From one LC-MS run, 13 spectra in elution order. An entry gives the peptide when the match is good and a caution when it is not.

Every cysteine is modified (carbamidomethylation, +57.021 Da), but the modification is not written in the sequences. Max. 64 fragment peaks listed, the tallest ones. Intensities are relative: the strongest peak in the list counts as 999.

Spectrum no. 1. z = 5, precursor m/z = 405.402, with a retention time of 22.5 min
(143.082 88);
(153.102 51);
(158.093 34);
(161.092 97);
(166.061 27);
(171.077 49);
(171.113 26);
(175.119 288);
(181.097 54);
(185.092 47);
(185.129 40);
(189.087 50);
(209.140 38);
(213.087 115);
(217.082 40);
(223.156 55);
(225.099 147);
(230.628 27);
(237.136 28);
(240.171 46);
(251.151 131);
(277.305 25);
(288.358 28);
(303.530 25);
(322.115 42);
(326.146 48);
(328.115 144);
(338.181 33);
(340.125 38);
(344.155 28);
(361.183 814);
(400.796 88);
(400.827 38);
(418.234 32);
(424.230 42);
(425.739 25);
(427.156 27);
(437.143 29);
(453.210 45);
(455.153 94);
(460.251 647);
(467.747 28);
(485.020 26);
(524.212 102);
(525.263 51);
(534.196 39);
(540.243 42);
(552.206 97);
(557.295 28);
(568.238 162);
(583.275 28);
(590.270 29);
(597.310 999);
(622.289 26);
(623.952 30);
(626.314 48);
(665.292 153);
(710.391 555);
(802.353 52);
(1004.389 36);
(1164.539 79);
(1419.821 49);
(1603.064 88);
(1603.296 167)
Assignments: 158.093 -> y1-NH3, 161.092 -> int(TS-CO), 171.077 -> int(TS-H2O), 171.113 -> b3-NH3^2, 175.119 -> y1, 181.097 -> y3^2, 185.092 -> int(PD-CO), 189.087 -> int(TS), 209.140 -> int(HV-CO), 213.087 -> int(PD), 217.082 -> int(TD), 223.156 -> int(HL-CO), 225.099 -> int(SH), 230.628 -> y4^2, 237.136 -> int(HV), 240.171 -> b2-NH3, 251.151 -> int(HL), 322.115 -> int(DSH-H2O), 328.115 -> int(PDD), 338.181 -> int(SHL), 340.125 -> int(DSH), 344.155 -> y3-NH3, 361.183 -> y3, 424.230 -> y7^2, 453.210 -> int(DSHL), 455.153 -> int(DDSH), 460.251 -> y4, 467.747 -> y8^2, 525.263 -> y9^2, 552.206 -> int(PDDSH), 557.295 -> b5-NH3, 597.310 -> y5, 622.289 -> y11-H2O^2, 665.292 -> int(PDDSHL), 710.391 -> y6, 1164.539 -> y10
Top candidate: KKTDTSTPDDSHLHVGER
Match probability: 0.99
PTMs: none | Backbone bonds with an ion: 9 of 17 | Protein: SmIrV1 protein (Q04702) | Taxon: Schistosoma mansoni | Order taken from the database: K1-P8, G16-E17

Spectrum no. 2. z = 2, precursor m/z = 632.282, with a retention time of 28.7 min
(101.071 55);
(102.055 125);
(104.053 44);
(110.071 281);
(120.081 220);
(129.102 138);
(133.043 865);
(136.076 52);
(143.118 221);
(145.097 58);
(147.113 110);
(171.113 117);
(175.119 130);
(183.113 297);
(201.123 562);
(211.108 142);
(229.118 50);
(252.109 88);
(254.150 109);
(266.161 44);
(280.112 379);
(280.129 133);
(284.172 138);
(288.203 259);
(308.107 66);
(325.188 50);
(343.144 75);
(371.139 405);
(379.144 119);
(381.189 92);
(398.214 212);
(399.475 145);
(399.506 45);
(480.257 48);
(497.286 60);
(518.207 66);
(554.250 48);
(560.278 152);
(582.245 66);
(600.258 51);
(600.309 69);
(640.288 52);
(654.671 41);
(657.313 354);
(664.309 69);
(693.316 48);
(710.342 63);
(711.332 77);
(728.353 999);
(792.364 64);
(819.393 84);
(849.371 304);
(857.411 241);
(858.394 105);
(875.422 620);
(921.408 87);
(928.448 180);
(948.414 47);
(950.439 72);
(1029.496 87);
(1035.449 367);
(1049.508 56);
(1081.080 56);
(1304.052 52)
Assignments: 102.055 -> a1, 110.071 -> imm H, 120.081 -> imm F, 129.102 -> y1-H2O, 133.043 -> imm C(cam), 147.113 -> y1, 201.123 -> a2, 211.108 -> b2-H2O, 229.118 -> b2, 252.109 -> int(NH), 266.161 -> y2-H2O, 280.112 -> int(CF-CO), 284.172 -> y2, 308.107 -> int(CF), 371.139 -> b3-H2O, 379.144 -> int(CFA), 381.189 -> y3-NH3, 398.214 -> y3, 480.257 -> y4-NH3, 497.286 -> y4, 518.207 -> b4-H2O, 640.288 -> y5-NH3, 657.313 -> y5, 728.353 -> y6, 858.394 -> y7-NH3, 875.422 -> y7, 1035.449 -> y8
Top candidate: EVCFACVNHK
Match probability: 0.99
PTMs: only the fixed ones | Backbone bonds with an ion: 8 of 9 | Protein: Clathrin heavy chain (A0A3Q0KQD5) | Taxon: Schistosoma mansoni | Order taken from the database: E1-V2

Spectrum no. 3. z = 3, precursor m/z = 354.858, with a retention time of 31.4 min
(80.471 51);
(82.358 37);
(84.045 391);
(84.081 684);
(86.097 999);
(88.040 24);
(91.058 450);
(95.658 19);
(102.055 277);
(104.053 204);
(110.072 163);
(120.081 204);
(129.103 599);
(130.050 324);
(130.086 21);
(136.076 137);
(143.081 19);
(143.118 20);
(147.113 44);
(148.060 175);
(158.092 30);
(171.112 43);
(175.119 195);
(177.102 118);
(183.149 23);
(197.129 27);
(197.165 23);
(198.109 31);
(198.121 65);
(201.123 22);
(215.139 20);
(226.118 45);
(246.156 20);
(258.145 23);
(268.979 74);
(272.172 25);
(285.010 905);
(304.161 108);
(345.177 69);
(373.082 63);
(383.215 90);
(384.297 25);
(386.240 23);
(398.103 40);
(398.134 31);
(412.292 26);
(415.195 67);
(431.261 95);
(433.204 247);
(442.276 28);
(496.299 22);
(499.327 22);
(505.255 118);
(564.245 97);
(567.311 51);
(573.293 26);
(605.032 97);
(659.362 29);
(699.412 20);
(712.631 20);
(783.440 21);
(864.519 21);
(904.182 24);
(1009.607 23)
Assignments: 84.045 -> imm E-H2O, 84.081 -> imm K-NH3, 86.097 -> imm L/I, 102.055 -> imm E, 104.053 -> imm M, 158.092 -> y1-NH3, 175.119 -> y1, 258.145 -> int(GLS), 304.161 -> y2, 384.297 -> a4, 412.292 -> b4, 415.195 -> y3-H2O, 433.204 -> y3, 499.327 -> b5, 564.245 -> y4
Top candidate: KLGLSMEER
Match probability: 0.99
PTMs: none | Backbone bonds with an ion: 5 of 8 | Protein: Putative merlin/moesin/ezrin/radixin (G4VND1) | Taxon: Schistosoma mansoni | Order taken from the database: K1-L4

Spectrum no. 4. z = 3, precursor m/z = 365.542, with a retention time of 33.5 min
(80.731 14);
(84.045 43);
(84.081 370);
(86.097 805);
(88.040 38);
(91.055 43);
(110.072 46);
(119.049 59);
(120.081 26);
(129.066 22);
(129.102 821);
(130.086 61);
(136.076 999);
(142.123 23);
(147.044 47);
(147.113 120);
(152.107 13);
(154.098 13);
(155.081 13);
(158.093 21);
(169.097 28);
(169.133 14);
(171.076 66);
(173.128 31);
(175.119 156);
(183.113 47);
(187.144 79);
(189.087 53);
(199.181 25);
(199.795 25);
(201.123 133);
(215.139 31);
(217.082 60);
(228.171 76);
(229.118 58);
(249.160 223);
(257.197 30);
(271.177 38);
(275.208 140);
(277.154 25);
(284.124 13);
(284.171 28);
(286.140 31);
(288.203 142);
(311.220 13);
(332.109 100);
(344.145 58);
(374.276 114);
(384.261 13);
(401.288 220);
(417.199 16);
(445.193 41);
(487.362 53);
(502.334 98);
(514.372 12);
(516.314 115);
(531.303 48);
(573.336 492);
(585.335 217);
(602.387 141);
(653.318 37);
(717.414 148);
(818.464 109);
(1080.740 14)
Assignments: 84.081 -> imm K-NH3, 86.097 -> imm L/I, 88.040 -> imm D, 129.102 -> y1-H2O, 130.086 -> y1-NH3, 136.076 -> imm Y, 147.113 -> y1, 187.144 -> int(LT-CO), 189.087 -> int(TD-CO), 201.123 -> int(DI-CO), 215.139 -> int(LT), 217.082 -> int(TD), 228.171 -> int(VK), 229.118 -> int(DI), 249.160 -> a2, 257.197 -> y2-H2O, 275.208 -> y2, 277.154 -> b2, 332.109 -> int(TDD), 344.145 -> int(DDI), 374.276 -> y3, 445.193 -> int(LTDD), 487.362 -> y4, 602.387 -> y5, 717.414 -> y6, 818.464 -> y7
Top candidate: YLTDDIVKK
Match probability: 0.99
PTMs: none | Backbone bonds with an ion: 7 of 8 | Order taken from the database: Y1-L2

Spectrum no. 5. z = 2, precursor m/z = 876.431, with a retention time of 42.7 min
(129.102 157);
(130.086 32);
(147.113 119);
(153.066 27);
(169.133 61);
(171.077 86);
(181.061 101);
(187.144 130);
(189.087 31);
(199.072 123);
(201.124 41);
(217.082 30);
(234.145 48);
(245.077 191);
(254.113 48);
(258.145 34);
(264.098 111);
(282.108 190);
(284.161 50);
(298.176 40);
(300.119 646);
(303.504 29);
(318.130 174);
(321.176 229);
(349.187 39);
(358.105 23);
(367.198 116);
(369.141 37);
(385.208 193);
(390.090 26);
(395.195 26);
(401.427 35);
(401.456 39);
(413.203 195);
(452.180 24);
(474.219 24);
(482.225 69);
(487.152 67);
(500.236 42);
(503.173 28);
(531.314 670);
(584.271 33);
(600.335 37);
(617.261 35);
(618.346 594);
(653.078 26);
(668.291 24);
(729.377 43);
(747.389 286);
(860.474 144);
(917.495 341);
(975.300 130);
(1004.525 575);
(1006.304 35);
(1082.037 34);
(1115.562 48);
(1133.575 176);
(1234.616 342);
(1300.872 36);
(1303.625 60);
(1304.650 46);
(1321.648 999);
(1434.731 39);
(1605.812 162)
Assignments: 129.102 -> y1-H2O, 130.086 -> y1-NH3, 147.113 -> y1, 189.087 -> a2, 199.072 -> b2-H2O, 201.124 -> int(IS), 217.082 -> b2, 234.145 -> y2, 258.145 -> int(SGL), 298.176 -> int(SPI), 300.119 -> b3-H2O, 318.130 -> b3, 321.176 -> y3, 385.208 -> int(SPIS), 413.203 -> b4-H2O, 500.236 -> b5-H2O, 531.314 -> y5, 600.335 -> y6-H2O, 618.346 -> y6, 729.377 -> y7-H2O, 747.389 -> y7, 860.474 -> y8, 917.495 -> y9, 1004.525 -> y10, 1115.562 -> y11-H2O, 1133.575 -> y11, 1234.616 -> y12, 1321.648 -> y13, 1434.731 -> y14
Top candidate: ESTISTESGLESPISSK
Match probability: 0.99
PTMs: none | Backbone bonds with an ion: 14 of 16 | Protein: Laminin subunit alpha-1 (A0A5K4FDV5) | Taxon: Schistosoma mansoni | Order taken from the database: E1-S2, P13-I14

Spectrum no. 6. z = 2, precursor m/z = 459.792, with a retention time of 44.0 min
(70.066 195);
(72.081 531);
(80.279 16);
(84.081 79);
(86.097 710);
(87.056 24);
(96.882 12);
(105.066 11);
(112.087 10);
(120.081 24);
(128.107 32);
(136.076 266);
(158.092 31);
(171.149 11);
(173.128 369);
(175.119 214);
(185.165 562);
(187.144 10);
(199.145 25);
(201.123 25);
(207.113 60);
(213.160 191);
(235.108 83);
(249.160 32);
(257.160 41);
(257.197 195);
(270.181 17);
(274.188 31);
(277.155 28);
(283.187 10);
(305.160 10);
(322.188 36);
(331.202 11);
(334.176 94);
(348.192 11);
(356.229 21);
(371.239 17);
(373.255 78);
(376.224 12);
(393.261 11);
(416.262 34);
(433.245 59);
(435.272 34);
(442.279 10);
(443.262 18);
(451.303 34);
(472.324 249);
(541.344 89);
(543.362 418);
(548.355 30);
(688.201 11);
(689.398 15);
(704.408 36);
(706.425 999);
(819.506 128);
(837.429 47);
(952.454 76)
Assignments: 72.081 -> imm V, 86.097 -> imm L/I, 112.087 -> imm R-NH3, 136.076 -> imm Y, 158.092 -> y1-NH3, 171.149 -> int(VV-CO), 175.119 -> y1, 185.165 -> a2, 199.145 -> int(VV), 207.113 -> int(YA-CO), 213.160 -> b2, 235.108 -> int(YA), 249.160 -> int(LY-CO), 257.160 -> y2-NH3, 270.181 -> int(AVV), 274.188 -> y2, 277.155 -> int(LY), 334.176 -> int(YAV), 348.192 -> int(LYA), 356.229 -> y3-NH3, 373.255 -> y3, 376.224 -> b3, 433.245 -> int(YAVV), 472.324 -> y4, 543.362 -> y5, 689.398 -> y6-NH3, 706.425 -> y6, 819.506 -> y7
Top candidate: VLYAVVVR
Match probability: 0.99
PTMs: none | Backbone bonds with an ion: 7 of 7 | Protein: Large ribosomal subunit protein uL14 (G4V5P5) | Taxon: Schistosoma mansoni | Order taken from the database: none
Further peaks fit a co-eluting peptide: SIPKDCELIFR (3+), giving 201.123 -> b2, 322.188 -> y2, 435.272 -> y3, 548.355 -> y4, 837.429 -> y6, 952.454 -> y7

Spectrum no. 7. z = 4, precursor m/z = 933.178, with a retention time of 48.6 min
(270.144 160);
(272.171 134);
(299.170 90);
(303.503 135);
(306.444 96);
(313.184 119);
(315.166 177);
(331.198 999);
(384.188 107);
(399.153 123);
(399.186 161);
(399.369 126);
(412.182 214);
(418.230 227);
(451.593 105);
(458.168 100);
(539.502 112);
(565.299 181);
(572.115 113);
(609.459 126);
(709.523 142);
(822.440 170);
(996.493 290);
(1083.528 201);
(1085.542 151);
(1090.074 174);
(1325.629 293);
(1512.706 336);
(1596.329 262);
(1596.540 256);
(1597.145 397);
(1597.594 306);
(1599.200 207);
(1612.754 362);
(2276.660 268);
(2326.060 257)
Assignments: 313.184 -> y3-H2O, 315.166 -> b3, 331.198 -> y3, 412.182 -> b5-NH3, 418.230 -> y4, 565.299 -> y5, 822.440 -> y8, 996.493 -> y10, 1083.528 -> y11, 1325.629 -> y13, 1612.754 -> y15
Top candidate: SNIGGLSSMQNTTHTNYSSHTWNQSSSSGLFSPSK
Match probability: 0.90
PTMs: none | Backbone bonds with an ion: 9 of 34 | Protein: Putative synapsin (A0A3Q0KL50) | Taxon: Schistosoma mansoni | Order taken from the database: S1-I3, G4-H20, T21-W22, N23-Q24, S28-L30, P33-K35

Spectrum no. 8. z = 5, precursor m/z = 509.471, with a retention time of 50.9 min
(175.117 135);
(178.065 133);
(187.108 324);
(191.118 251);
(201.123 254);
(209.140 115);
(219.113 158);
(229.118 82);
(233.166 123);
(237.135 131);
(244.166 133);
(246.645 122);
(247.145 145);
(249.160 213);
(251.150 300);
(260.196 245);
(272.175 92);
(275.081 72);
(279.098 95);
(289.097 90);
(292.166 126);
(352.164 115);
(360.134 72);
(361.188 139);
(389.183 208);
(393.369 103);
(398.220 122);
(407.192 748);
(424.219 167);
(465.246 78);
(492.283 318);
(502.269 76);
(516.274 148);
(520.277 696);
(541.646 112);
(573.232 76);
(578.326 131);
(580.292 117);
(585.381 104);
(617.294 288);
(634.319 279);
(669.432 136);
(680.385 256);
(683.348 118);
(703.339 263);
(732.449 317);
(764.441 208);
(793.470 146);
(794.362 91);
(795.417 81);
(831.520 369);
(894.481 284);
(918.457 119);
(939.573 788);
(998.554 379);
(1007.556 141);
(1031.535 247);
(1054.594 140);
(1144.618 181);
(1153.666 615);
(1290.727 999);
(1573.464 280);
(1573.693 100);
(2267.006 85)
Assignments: 260.196 -> y2, 292.166 -> b2, 352.164 -> int(HVD), 360.134 -> int(CQA), 389.183 -> b3-H2O, 398.220 -> int(FLH), 407.192 -> b3, 465.246 -> int(LHVD), 492.283 -> a4, 502.269 -> b4-H2O, 520.277 -> b4, 617.294 -> b5-NH3, 634.319 -> b5, 669.432 -> y7, 939.573 -> y9, 1054.594 -> y10, 1153.666 -> y11, 1290.727 -> y12
Top candidate: KYDINCQAFLHVDNRPGAALLK
Match probability: 0.99
PTMs: only the fixed ones | Backbone bonds with an ion: 10 of 21 | Protein: Smp_202690 (A0A3Q0KV25) | Taxon: Schistosoma mansoni | Order taken from the database: K1-Y2, C6-L10, N14-R15, P16-L20, L21-K22

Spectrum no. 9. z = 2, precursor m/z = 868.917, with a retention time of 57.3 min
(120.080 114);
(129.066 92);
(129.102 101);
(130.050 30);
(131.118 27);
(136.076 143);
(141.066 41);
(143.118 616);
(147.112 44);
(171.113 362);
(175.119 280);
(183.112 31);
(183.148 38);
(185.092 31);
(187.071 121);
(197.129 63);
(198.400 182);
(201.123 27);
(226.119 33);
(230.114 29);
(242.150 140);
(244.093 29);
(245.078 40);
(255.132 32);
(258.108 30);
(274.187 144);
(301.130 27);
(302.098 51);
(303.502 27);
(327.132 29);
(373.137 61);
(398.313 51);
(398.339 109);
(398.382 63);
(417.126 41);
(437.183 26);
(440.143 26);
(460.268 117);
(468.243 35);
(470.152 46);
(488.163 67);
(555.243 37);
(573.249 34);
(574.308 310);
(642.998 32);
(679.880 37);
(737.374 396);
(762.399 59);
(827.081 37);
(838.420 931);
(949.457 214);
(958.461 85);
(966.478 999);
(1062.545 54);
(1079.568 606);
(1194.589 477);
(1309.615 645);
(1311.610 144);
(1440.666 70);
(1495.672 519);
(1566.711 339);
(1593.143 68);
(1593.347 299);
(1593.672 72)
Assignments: 129.066 -> int(AG), 136.076 -> imm Y, 143.118 -> a2, 171.113 -> b2, 175.119 -> y1, 187.071 -> int(GE), 230.114 -> int(QT), 242.150 -> b3, 245.078 -> int(ED), 258.108 -> int(AGE), 274.187 -> y2, 301.130 -> int(NW), 302.098 -> int(GED), 373.137 -> int(AGED), 417.126 -> int(GEDD), 460.268 -> y3, 574.308 -> y4, 737.374 -> y5, 838.420 -> y6, 949.457 -> y7-NH3, 966.478 -> y7, 1062.545 -> y8-NH3, 1079.568 -> y8, 1194.589 -> y9, 1309.615 -> y10, 1495.672 -> y12, 1566.711 -> y13
Top candidate: GIAGEDDLQTYNWVR
Match probability: 0.99
PTMs: none | Backbone bonds with an ion: 12 of 14 | Protein: Proline--tRNA ligase (A0A3Q0KMZ1) | Taxon: Schistosoma mansoni | Order taken from the database: G1-I2, G4-E5

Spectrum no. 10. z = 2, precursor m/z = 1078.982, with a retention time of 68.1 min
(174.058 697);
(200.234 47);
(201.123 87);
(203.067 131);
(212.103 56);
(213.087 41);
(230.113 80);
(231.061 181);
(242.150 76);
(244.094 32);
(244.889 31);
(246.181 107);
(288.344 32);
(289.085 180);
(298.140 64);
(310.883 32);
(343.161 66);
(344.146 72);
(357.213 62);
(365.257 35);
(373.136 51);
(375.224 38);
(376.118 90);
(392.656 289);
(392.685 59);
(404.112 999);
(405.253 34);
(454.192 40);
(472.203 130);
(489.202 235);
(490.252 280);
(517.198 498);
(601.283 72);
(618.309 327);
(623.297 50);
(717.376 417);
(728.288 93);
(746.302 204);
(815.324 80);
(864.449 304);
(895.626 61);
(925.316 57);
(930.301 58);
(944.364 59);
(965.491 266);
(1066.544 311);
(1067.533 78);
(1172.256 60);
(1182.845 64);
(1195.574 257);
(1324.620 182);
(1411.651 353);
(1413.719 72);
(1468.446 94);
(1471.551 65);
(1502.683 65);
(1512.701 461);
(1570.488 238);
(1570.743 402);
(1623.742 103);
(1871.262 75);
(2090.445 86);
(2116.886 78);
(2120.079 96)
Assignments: 174.058 -> b1, 203.067 -> int(DD-CO), 212.103 -> int(QT-H2O), 230.113 -> int(QT), 231.061 -> int(DD), 242.150 -> int(LQ), 244.094 -> int(QD), 246.181 -> y2, 289.085 -> b2, 343.161 -> int(VQD), 344.146 -> int(DDL), 357.213 -> y3-H2O, 373.136 -> int(QDE), 375.224 -> y3, 376.118 -> a3, 404.112 -> b3, 472.203 -> int(DDLQ), 489.202 -> a4, 490.252 -> y4, 517.198 -> b4, 601.283 -> y5-NH3, 618.309 -> y5, 717.376 -> y6, 728.288 -> b6-H2O, 746.302 -> b6, 815.324 -> b7-H2O, 864.449 -> y7, 944.364 -> b8-H2O, 965.491 -> y8, 1066.544 -> y9, 1195.574 -> y10, 1324.620 -> y11, 1411.651 -> y12, 1512.701 -> y13, 1623.742 -> y14-NH3
Top candidate: (ac)-MDDLQTSEETTFVQDEVK
Match probability: 0.99
PTMs: acetylation on the N-terminus | Backbone bonds with an ion: 16 of 17 | Protein: T-complex-associated-testis-expressed 1-related (G4VSR3) | Taxon: Schistosoma mansoni | Order taken from the database: V17-K18

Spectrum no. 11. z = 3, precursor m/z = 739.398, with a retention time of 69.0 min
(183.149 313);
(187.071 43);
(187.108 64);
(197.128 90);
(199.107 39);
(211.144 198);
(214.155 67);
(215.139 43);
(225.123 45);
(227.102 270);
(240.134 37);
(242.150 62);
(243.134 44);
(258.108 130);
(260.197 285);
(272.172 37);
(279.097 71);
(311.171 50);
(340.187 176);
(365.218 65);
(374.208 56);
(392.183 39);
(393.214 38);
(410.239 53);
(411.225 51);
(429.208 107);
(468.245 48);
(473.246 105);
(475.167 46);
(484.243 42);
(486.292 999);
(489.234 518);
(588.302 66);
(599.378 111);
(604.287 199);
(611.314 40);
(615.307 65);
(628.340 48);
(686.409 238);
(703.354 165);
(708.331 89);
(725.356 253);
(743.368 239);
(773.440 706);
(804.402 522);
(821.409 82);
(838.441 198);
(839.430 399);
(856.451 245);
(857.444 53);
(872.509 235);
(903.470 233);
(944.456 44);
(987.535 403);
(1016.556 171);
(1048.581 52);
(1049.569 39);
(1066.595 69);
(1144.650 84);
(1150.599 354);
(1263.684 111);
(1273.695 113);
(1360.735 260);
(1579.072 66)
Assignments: 183.149 -> int(LP-CO), 187.108 -> int(SV), 199.107 -> int(PE-CO), 211.144 -> int(LP), 214.155 -> a2, 215.139 -> int(EI-CO), 225.123 -> b2-NH3, 227.102 -> int(PE), 242.150 -> b2, 243.134 -> int(EI), 260.197 -> y2, 279.097 -> int(YD), 311.171 -> b3-H2O, 340.187 -> int(LPE), 374.208 -> int(PLY), 392.183 -> int(LYD), 410.239 -> b4-H2O, 411.225 -> b4-NH3, 468.245 -> b5-NH3, 486.292 -> y4, 489.234 -> int(PLYD), 588.302 -> int(PLYDV), 599.378 -> y5, 611.314 -> b7-H2O, 686.409 -> y6, 725.356 -> b8-H2O, 743.368 -> b8, 773.440 -> y7, 838.441 -> b9-H2O, 839.430 -> b9-NH3, 856.451 -> b9, 872.509 -> y8, 987.535 -> y9, 1048.581 -> b11-H2O, 1049.569 -> b11-NH3, 1066.595 -> b11, 1150.599 -> y10, 1263.684 -> y11, 1360.735 -> y12
Top candidate: QLSVGGSNLPLYDVSSLPEIK
Match probability: 0.99
PTMs: none | Backbone bonds with an ion: 12 of 20 | Protein: protein disulfide-isomerase (A0A3Q0KSZ2) | Taxon: Schistosoma mansoni | Order taken from the database: Q1-L2, S3-N8, P18-E19, I20-K21
Further peaks fit a co-eluting peptide: AGELTEDEVEKLVTVMSNPR (3+), giving 258.108 -> b3, 272.172 -> y2, 473.246 -> y4, 604.287 -> y5, 703.354 -> y6, 804.402 -> y7, 903.470 -> y8, 1016.556 -> y9, 1144.650 -> y10, 1273.695 -> y11

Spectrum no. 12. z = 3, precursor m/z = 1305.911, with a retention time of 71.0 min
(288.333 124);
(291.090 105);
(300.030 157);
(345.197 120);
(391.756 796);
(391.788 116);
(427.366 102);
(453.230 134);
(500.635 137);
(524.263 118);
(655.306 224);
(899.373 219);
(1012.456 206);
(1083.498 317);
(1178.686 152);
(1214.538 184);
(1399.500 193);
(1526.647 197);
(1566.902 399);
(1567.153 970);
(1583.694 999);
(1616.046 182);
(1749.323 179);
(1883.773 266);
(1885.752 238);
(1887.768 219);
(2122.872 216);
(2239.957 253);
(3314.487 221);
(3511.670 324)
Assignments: 453.230 -> y3, 524.263 -> y4, 655.306 -> y5, 899.373 -> y7, 1012.456 -> y8, 1083.498 -> y9, 1214.538 -> y10, 1583.694 -> y14
Top candidate: MGAISQTNCNFAGSHVGVSIGEDGPSQMALEDMAMFR
Match probability: 0.60
Close rivals: other (0.40)

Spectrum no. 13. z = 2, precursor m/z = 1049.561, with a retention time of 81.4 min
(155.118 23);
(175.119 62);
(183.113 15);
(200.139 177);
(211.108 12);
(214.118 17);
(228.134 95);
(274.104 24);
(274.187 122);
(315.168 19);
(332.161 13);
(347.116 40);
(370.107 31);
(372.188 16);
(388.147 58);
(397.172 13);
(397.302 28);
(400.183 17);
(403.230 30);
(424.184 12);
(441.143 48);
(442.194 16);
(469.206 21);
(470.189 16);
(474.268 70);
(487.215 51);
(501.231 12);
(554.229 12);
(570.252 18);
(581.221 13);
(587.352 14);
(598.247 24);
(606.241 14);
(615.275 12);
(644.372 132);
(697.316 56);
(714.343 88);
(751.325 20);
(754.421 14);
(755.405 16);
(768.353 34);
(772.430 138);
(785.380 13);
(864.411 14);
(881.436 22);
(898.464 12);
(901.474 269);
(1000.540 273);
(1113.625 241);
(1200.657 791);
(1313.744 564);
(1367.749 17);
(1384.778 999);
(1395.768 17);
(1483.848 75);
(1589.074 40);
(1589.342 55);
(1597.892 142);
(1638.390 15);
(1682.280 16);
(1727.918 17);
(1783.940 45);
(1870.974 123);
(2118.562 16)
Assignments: 175.119 -> y1, 200.139 -> a2, 211.108 -> b2-NH3, 214.118 -> int(NV), 228.134 -> b2, 274.104 -> int(SGE), 274.187 -> y2, 315.168 -> b3, 372.188 -> b4, 388.147 -> int(SGEN), 400.183 -> int(GENV), 403.230 -> y3, 474.268 -> y4, 501.231 -> b5, 587.352 -> y5, 598.247 -> b6-NH3, 615.275 -> b6, 644.372 -> y6, 697.316 -> b7-NH3, 714.343 -> b7, 754.421 -> y7-H2O, 755.405 -> y7-NH3, 768.353 -> b8-NH3, 772.430 -> y7, 785.380 -> b8, 881.436 -> b9-NH3, 898.464 -> b9, 901.474 -> y8, 1000.540 -> y9, 1113.625 -> y10, 1200.657 -> y11, 1313.744 -> y12, 1367.749 -> y13-NH3, 1384.778 -> y13, 1483.848 -> y14, 1597.892 -> y15, 1783.940 -> y17, 1870.974 -> y18
Top candidate: NISGENVALSLVEQGLAEVR
Match probability: 0.99
PTMs: none | Backbone bonds with an ion: 18 of 19 | Order taken from the database: N1-I2

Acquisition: Material from Schistosoma mansoni was analysed. Sample conditions: material: esophageal fragment; time: adult, 45 days after mouse infection. The digestion used trypsin.